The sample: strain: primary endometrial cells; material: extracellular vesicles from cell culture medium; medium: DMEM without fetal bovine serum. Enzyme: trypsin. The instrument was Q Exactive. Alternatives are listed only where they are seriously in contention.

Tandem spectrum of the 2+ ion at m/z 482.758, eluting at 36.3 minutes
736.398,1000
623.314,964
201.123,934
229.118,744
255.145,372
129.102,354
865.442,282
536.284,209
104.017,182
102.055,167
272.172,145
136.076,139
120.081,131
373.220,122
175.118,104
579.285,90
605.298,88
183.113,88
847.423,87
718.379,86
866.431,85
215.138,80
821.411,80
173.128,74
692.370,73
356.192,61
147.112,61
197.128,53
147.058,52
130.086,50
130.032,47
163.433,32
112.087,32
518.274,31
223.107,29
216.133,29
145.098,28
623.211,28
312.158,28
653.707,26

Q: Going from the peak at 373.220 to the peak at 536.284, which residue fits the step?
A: The two peaks differ by 163.064; this matches tyrosine (Y), residue mass 163.063.

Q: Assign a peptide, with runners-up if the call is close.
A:
1) VEISYTPR - near certain

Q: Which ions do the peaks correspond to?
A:
736.40,y6
623.31,y5
201.12,a2
229.12,b2
255.15,y2-NH3
865.44,y7
536.28,y4
102.06,imm. E
272.17,y2
136.08,imm. Y
373.22,y3
175.12,y1
605.30,y5-H2O
847.42,y7-H2O
718.38,y6-H2O
356.19,y3-NH3
112.09,imm. R-NH3
518.27,y4-H2O
312.16,y5²⁺

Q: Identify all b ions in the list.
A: b2.

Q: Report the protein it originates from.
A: Isocitrate dehydrogenase [NADP] (A0A8D0XV67), residues 152 to 159; the same sequence is also encoded elsewhere (other genes: 2).

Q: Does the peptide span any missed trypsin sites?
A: There are none.